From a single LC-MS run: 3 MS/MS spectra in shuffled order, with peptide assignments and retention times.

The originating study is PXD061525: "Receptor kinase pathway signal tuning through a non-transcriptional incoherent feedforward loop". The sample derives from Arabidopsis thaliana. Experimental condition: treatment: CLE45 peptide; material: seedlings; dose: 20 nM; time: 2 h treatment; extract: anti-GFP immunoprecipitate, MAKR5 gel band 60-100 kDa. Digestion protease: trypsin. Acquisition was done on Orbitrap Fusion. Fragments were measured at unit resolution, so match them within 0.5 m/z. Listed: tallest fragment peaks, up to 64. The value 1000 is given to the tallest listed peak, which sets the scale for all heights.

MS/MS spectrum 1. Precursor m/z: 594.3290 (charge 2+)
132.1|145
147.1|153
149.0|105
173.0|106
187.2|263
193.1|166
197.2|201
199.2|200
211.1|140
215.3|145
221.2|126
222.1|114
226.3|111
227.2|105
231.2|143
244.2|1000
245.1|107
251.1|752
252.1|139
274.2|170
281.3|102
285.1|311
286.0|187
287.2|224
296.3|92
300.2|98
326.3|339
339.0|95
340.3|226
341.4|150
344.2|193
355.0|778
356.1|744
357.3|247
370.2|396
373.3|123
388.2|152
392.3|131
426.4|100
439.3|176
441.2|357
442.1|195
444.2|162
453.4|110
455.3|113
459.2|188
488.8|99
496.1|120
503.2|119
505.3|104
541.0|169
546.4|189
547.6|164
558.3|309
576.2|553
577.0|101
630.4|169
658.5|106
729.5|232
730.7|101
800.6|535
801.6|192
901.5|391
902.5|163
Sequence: [Acetyl]-MITAVSWIPK
Assignment confidence: high
Other contenders: none close
Peak labels:
147.1 y1
226.3 y2-H2O
244.2 y2
287.2 b2
340.3 y3-NH3
370.2 b3-H2O
388.2 b3
441.2 b4-H2O
459.2 b4
558.3 b5
630.4 y5
729.5 y6
730.7 y6 iso1
800.6 y7
801.6 y7 iso1
901.5 y8
902.5 y8 iso1
tR = 50.0 min

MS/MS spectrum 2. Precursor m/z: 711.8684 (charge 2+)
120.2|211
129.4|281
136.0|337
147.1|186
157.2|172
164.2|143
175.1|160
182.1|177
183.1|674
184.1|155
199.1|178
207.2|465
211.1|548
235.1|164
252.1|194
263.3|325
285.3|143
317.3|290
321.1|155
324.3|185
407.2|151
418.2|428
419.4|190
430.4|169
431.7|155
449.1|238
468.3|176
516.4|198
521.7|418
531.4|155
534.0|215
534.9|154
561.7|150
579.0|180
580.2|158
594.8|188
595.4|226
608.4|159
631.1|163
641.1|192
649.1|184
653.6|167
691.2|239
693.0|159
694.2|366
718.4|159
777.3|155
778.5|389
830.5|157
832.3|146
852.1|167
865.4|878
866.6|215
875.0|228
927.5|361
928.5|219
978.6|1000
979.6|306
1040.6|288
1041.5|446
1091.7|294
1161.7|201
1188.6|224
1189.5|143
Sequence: SFPLLSSC[Carbamidomethyl]LPSSK
Assignment confidence: high
Other contenders: none close
Peak labels:
120.2 immonium F
147.1 y1
207.2 a2
235.1 b2
321.1 y3
418.2 y4
531.4 y5
594.8 y11++
691.2 y6
778.5 y7
865.4 y8
866.6 y8 iso1
978.6 y9
979.6 y9 iso1
1091.7 y10
1188.6 y11
tR = 39.7 min

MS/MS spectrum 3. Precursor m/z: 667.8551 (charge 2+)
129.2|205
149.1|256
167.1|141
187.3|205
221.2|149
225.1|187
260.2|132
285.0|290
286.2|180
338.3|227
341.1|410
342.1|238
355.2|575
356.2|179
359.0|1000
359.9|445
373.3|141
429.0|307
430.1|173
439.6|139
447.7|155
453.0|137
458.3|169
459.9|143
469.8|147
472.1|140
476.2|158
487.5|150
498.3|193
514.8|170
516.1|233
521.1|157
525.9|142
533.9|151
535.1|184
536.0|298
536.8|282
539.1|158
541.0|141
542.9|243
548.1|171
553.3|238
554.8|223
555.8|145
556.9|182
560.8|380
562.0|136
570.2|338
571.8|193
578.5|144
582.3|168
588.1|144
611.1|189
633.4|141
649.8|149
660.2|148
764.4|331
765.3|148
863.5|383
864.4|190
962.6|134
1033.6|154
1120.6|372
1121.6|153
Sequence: ITSAVVMKDGEGK
Assignment confidence: high
Other contenders: none close
Peak labels:
129.2 y1-H2O
187.3 a2
355.2 b4-H2O
356.2 b4-H2O iso1
373.3 b4
553.3 b6-H2O
560.8 y11++
633.4 y6
764.4 y7
765.3 y7 iso1
863.5 y8
864.4 y8 iso1
962.6 y9
1033.6 y10
1120.6 y11
1121.6 y11 iso1
tR = 25.2 min